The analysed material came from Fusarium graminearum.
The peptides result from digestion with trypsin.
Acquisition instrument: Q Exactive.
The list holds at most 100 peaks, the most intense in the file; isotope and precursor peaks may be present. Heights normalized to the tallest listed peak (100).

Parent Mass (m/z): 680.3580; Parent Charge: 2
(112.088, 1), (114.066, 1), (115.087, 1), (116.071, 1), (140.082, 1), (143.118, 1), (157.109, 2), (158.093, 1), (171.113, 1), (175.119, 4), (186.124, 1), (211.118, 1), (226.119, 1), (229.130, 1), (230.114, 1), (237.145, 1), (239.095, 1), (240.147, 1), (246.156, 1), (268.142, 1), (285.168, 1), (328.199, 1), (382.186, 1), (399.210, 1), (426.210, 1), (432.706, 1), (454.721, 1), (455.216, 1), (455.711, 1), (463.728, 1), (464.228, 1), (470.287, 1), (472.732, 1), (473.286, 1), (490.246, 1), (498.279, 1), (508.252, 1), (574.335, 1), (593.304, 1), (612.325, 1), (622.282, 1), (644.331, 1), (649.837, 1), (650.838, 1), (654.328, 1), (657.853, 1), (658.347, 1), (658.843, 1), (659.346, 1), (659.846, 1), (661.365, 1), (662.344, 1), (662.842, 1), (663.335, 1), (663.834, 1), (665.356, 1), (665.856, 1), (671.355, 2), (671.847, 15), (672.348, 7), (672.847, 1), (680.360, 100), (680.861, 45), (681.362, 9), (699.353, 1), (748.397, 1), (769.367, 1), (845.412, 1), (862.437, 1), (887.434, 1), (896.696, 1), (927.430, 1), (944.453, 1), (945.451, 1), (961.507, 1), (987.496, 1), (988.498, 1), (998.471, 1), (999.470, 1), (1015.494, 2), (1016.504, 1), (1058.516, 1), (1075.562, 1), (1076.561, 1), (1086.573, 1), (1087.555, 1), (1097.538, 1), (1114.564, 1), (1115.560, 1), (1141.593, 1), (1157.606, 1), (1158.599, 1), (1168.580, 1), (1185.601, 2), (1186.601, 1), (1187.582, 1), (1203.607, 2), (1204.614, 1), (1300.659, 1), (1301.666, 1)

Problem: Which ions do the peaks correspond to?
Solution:
175.12  y1
246.16  y2
473.29  y5
574.34  y6
661.37  y7
748.40  y8
862.44  y9
961.51  y10
1075.56  y11
1203.61  y12
285.17  b2
399.21  b3
498.28  b4
612.33  b5
699.35  b6
887.43  b8
944.45  b9
472.73  b9²⁺
1015.49  b10
508.25  b10²⁺
1114.56  b11
1185.60  b12
593.30  b12²⁺
157.11  y1-H2O
158.09  y1-NH3
229.13  y2-NH3
328.20  y3-NH3
644.33  y7-NH3
845.41  y9-NH3
1058.52  y11-NH3
268.14  b2-NH3
382.19  b3-NH3
769.37  b7-NH3
927.43  b9-NH3
463.73  b9-H2O²⁺
998.47  b10-NH3
1097.54  b11-NH3
1168.58  b12-NH3
470.29  a4
987.50  a10
1086.57  a11
1157.61  a12
671.36  precursor-H2O²⁺
671.85  precursor-NH3²⁺
680.36  precursor²⁺
143.12  int AV-CO
171.11  int AV
230.11  int TGA
112.09  immonium R-NH3
464.23  b9-H2O²⁺ isotope
672.35  precursor-NH3²⁺ isotope
672.85  precursor-NH3²⁺ 2nd isotope
680.86  precursor²⁺ isotope
681.36  precursor²⁺ 2nd isotope
945.45  b9 isotope
988.50  a10 isotope
999.47  b10-NH3 isotope
1016.50  b10 isotope
1076.56  y11 isotope
1115.56  b11 isotope
1186.60  b12 isotope
1204.61  y12 isotope

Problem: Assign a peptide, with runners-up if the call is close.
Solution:
* RQNVNSSTGAVAR (almost certain, 99%)

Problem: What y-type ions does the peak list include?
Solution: y1, y2, y5, y6, y7, y8, y9, y10, y11 and y12.

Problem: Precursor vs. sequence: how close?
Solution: Theory gives m/z 680.3580; the error is then 0.0 ppm.

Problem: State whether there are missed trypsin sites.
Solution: The sequence shows 1: after R1.